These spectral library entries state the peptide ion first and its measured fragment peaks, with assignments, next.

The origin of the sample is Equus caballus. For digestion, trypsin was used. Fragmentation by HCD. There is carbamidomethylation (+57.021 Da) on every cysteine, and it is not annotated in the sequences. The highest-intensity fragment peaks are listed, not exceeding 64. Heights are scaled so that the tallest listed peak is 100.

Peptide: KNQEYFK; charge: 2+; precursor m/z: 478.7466
147.113,40 <y1>
147.123,2
157.097,5
159.076,2
175.119,5
176.107,2
189.124,5
208.108,3
209.092,5
226.084,8
226.118,13 <b2-NH3>
231.149,3
241.082,3
243.109,22
243.146,5 <b2>
258.108,6
276.171,5 <y2-H2O>
283.144,5
294.181,24 <y2>
303.147,2
311.656,8
320.661,2
333.178,5
337.114,2
347.176,5
354.177,7 <b3-NH3>
355.125,8
371.205,2 <b3>
372.151,24 <int NQE>
383.118,2
421.173,8 <int QEY>
451.688,2
457.244,17 <y3>
470.231,9 <precursor-NH3++>
482.245,8
483.221,9 <b4-NH3>
500.248,8 <b4>
518.188,7
525.295,2
535.219,9 <int NQEY>
553.286,8
568.277,6 <y4-H2O>
586.284,8 <y4>
587.295,2
622.305,17
628.272,2
629.251,2
640.313,11
645.300,2 <b5-H2O>
646.287,5 <b5-NH3>
663.309,6 <b5>
683.363,10
697.324,7 <y5-NH3>
711.353,8
714.345,5 <y5>
723.349,2
740.379,24
750.365,2
751.347,5
768.375,100
793.350,3 <b6-NH3>
811.370,7 <y6-NH3>
828.391,29 <y6>
839.448,7
Confidence in the match: very strong, 99%

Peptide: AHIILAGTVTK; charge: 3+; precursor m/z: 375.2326
141.066,2 <int GT-H2O>
143.118,5
147.113,25 <y1>
155.118,2
156.077,4
157.134,2 <int LA-CO>
159.077,2 <int GT>
166.061,5
169.134,2
173.129,11 <int TV-CO>
175.119,16
181.108,6 <a2>
183.113,4 <int TV-H2O>
185.129,2 <int LA>
187.145,4
192.077,10
199.181,7
201.124,12 <int TV>
204.142,8
207.112,8
209.103,77 <b2>
212.104,5 <int AGT-H2O>
212.139,9
223.155,5 <int HI-CO>
230.113,4 <int AGT>
230.150,12 <y2-H2O>
233.165,9
240.134,10 <int GTV-H2O>
244.146,5 <y5-H2O++>
248.161,37 <y2>
251.149,8 <int HI>
258.145,4 <int GTV>
260.197,2
261.660,4
272.172,7
277.166,4
283.176,8
287.008,5
289.003,2
291.166,2
304.176,5 <b3-H2O>
311.172,5
317.219,5
322.187,100 <b3>
322.227,2
341.183,2
347.228,9 <y3>
348.165,2
357.069,5
359.198,4
385.217,2
387.223,2
388.699,2
392.229,6
407.280,8 <a4>
435.272,37 <b4>
472.288,6
487.285,9 <y5-H2O>
491.283,5
505.299,19 <y5>
520.361,4 <a5>
548.358,8 <b5>
558.324,9 <y6-H2O>
576.335,11 <y6>
Confidence in the match: very strong, 99%